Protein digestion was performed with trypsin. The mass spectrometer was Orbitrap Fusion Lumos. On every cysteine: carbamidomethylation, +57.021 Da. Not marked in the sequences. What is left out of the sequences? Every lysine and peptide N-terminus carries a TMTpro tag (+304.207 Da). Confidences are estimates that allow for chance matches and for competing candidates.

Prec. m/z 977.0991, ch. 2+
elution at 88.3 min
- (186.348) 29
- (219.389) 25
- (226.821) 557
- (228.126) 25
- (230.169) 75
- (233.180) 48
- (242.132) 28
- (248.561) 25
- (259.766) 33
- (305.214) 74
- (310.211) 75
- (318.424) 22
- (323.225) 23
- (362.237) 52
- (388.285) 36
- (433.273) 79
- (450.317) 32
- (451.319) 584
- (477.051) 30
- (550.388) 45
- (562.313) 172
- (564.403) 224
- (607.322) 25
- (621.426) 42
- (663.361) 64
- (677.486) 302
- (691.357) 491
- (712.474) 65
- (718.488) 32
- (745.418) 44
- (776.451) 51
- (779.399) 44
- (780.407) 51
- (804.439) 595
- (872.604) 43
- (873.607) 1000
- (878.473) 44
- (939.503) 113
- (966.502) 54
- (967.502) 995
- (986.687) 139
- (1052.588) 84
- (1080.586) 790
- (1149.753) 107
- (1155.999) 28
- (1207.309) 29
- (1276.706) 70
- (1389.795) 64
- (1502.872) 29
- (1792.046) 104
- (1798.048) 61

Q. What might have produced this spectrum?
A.
- GAEQ[Deamidated]IYIPVLIK	99%

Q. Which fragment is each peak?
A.
451.319: y1
564.403: y2
677.486: y3
873.607: y5
986.687: y6
1149.753: y7
362.237: b1
433.273: b2
562.313: b3
691.357: b4
804.439: b5
967.502: b6
1080.586: b7
1276.706: b9
1389.795: b10
1502.872: b11
663.361: a4
939.503: a6
1052.588: a7
310.211: internal IPV
305.214: whole tag

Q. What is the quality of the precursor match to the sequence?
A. The calculated m/z equals 977.0994; accordingly, the error equals -0.4 ppm.

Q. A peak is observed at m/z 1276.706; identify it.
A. The identity of the m/z 1276.706 peak is b9: the first 9 residues (GAEQIYIPV), charge 1+.

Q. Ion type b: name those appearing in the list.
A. b1, b2, b3, b4, b5, b6, b7, b9, b10 and b11.